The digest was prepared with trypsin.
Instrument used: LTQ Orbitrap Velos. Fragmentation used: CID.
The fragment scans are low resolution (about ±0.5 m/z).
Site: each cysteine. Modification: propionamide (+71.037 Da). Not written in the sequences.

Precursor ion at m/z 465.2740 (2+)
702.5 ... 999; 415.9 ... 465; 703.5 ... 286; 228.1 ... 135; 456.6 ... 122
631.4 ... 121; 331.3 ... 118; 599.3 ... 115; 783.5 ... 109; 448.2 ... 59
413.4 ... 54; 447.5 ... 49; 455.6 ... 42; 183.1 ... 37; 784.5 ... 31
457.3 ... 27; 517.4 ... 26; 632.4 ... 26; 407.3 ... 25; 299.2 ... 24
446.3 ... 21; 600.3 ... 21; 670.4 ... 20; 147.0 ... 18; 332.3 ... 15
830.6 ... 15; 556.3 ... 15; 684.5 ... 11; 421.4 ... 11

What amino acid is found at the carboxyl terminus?
Residue: lysine (K).

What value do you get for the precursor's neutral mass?
928.533 Da, from (m/z − 1.00728) × 2.

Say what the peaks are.
228.1 is b2+, 299.2 is b3+, 331.3 is y3+, 413.4 is b4+, 415.9 is y8++, 446.3 is y4+, 456.6 is precursor-H2O++, 517.4 is y5+, 599.3 is b6+, 600.3 is b6+ 13C, 631.4 is y6+, 632.4 is y6+ 13C, 670.4 is b7+, 684.5 is y7-H2O+, 702.5 is y7+, 703.5 is y7+ 13C, 783.5 is b8+, 784.5 is b8+ 13C

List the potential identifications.
VKANADAIK
Reliability: 0.99

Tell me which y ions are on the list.
y3, y4, y5, y6, y7 and y8.

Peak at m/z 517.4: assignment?
Identity of m/z 517.4: y5+ - the last 5 residues (ADAIK), charge 1+.

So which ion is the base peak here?
Identity of m/z 702.5: y7+ - the last 7 residues (ANADAIK), charge 1+.

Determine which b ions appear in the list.
b2, b3, b4, b6, b7 and b8.